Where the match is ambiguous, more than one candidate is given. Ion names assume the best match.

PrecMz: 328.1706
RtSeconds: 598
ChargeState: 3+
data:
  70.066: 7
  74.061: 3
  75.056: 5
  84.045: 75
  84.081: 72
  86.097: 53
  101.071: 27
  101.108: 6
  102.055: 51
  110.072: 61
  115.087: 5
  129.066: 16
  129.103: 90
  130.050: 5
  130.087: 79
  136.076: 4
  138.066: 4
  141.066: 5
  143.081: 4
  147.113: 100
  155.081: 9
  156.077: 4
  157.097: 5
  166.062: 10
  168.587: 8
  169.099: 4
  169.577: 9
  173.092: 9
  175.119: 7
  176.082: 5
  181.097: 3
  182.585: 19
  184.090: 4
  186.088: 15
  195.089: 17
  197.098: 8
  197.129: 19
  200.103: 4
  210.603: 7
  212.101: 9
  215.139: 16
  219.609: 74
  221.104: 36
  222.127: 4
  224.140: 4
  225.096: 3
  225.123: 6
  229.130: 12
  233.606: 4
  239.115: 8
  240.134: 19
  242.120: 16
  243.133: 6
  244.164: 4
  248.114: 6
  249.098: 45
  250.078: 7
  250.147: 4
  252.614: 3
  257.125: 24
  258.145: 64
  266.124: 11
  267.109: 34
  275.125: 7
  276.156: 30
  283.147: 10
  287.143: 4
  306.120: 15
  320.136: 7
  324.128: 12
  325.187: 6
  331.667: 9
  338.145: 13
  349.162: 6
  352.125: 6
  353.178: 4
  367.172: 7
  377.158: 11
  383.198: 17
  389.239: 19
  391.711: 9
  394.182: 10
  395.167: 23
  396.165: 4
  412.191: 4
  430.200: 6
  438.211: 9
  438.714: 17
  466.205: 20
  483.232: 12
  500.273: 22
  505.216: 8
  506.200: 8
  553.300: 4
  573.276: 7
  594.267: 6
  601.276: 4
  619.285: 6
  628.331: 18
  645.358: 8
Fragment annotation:
74.06	y1++
84.05	imm. E-H2O
84.08	imm. K-NH3
86.10	imm. L/I
101.07	imm. Q
101.11	imm. K
102.06	a1
110.07	imm. H
129.10	y1-H2O
130.09	y1-NH3
147.11	y1
225.10	b4-NH3++
233.61	b4++
250.15	y4-H2O++
258.15	y2-H2O
276.16	y2
367.17	a3
377.16	b3-H2O
389.24	y3
395.17	b3
438.21	a4
466.21	b4
500.27	y4-NH3
594.27	b5
Proposed sequence: EQHAQLEK
How sure: 0.80
Could also be: EHQAQLEK [0.15]
These differ by one swap of neighbours.
Neutral mass: 981.490 Da

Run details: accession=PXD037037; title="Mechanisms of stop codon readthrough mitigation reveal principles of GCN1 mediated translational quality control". The study covers Caenorhabditis elegans and Homo sapiens. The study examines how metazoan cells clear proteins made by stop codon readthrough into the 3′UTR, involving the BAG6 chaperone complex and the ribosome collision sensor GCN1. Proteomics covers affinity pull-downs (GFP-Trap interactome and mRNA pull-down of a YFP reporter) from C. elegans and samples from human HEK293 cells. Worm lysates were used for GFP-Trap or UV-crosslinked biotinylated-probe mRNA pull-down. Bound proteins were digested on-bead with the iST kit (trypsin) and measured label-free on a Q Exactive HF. Enzyme used for proteolysis: trypsin. Instrument and fragmentation method: Q Exactive HF, HCD.